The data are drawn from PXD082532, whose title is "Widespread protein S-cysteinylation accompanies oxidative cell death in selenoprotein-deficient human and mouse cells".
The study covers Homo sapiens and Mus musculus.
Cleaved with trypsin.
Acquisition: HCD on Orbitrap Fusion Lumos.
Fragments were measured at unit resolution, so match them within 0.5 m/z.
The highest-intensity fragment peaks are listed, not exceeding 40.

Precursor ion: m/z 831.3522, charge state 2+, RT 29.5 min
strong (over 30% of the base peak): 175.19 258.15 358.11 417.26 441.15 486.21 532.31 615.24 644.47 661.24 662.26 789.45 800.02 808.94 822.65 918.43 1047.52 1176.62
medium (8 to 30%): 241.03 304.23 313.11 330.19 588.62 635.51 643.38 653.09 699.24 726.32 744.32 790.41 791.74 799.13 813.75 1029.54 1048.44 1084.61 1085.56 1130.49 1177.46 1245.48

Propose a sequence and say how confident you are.
C(nem)EQEEEKEDLER
P(correct): 0.99

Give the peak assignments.
y1 (175.19), y2 (304.23), y3 (417.26), y4 (532.31), y5 (661.24), y6 (789.45), y7 (918.43), y8 (1047.52), y9 (1176.62), y10^2+ (653.09), b2 (358.11), b3 (486.21), b4 (615.24), b5 (744.32), b8 (1130.49), b9 (1245.48), y5-H2O (643.38), y8-H2O (1029.54), b5-H2O (726.32), a2 (330.19), p-H2O^2+ (822.65), y5 13C (662.26), y6 13C (790.41), y8 13C (1048.44), y9 13C (1177.46)

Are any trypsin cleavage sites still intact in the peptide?
n = 1; after K7.

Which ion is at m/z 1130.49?
The peak at m/z 1130.49 comes from b8, that is, the first 8 residues (CEQEEEKE), charge 1+.